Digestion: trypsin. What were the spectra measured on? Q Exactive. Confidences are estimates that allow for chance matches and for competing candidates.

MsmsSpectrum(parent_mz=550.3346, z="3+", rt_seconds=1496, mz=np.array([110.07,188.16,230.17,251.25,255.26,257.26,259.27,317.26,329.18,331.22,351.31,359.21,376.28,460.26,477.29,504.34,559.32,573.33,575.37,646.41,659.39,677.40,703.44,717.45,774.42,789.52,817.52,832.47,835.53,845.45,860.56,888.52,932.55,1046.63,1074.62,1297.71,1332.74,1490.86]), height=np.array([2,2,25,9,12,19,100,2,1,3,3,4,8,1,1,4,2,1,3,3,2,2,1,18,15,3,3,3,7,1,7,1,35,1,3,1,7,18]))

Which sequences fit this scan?
(+229.16)-ETK(+229.16)DAAAQK(+229.16)
Conf.: very high, 99%

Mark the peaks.
376.28 → y1+ +K(+229.16)
504.34 → y2+ +Q
575.37 → y3+ +A
646.41 → y4+ +A
717.45 → y5+ +A
832.47 → y6+ +D
359.21 → b1+ +(+229.16)-E
460.26 → b2+ +T
817.52 → b3+ +K(+229.16)
932.55 → b4+ +D
1074.62 → b6+ +AA
573.33 → b7++ +A
331.22 → a1+
789.52 → a3+
1046.63 → a6+
230.17 → tag ion

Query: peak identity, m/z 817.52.
The ion b3+ gives the peak at m/z 817.52; it corresponds to the first 3 residues (ETK), charge 1+.

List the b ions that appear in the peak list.
b1, b2, b3, b4, b6 and b7.

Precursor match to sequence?
By calculation the m/z is 550.3327, which means an error of +3.4 ppm.

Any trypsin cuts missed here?
The sequence shows 1: after K3.